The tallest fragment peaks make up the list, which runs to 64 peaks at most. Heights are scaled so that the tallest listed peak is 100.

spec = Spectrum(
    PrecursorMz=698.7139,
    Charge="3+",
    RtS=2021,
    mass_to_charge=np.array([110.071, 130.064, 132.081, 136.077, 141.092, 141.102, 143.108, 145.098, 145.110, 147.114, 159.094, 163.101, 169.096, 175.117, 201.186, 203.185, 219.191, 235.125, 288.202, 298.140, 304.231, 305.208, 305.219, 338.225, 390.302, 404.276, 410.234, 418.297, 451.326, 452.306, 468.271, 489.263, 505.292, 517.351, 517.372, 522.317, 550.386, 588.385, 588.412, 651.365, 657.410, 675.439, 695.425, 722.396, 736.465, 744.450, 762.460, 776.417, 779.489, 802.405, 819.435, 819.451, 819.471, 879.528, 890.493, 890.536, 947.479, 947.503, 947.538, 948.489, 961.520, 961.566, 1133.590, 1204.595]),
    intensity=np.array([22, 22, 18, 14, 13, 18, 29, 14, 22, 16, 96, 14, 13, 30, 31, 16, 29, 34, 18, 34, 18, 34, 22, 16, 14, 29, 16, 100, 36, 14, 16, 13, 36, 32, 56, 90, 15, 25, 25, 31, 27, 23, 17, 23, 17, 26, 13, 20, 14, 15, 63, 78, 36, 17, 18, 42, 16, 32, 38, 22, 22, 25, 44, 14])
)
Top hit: [+304.2054]-LVASSQAWGAPAEPHIR 99%
Modifications: an iTRAQ 8-plex tag on the N-terminus
Formula: C87[13C]7H148N27[15N]O26
Theoretical neutral mass: 2093.1325 Da
Error: -6.0 ppm
Intensity explained: 52%
Protein's organism: Felis catus
Residues whose order the peaks leave open: P14-H15
Annotation:
175.12 y(1) +R
288.20 y(2) +I
522.32 y(4) +PH
651.37 y(5) +E
722.40 y(6) +A
819.45 y(7) +P
410.23 y(7) 2+
890.49 y(8) +A
947.50 y(9) +G
1133.59 y(10) +W
418.30 b(1) +[+304.2054]-L
517.37 b(2) +V
588.41 b(3) +A
675.44 b(4) +S
762.46 b(5) +S
890.54 b(6) +Q
961.57 b(7) +A
505.29 y(4)-NH3
802.41 y(7)-NH3
744.45 b(5)-H2O
390.30 a(1)
141.10 internal AP-CO
169.10 internal AP
298.14 internal PAE
110.07 Imm-H
159.09 Imm-W

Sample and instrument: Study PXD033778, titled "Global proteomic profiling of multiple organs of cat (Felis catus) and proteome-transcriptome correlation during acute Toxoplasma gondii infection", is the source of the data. Sampled organism(s): Felis catus. Sample conditions: time: 7 days post-infection. The protease here was trypsin. Spectra from TripleTOF 5600.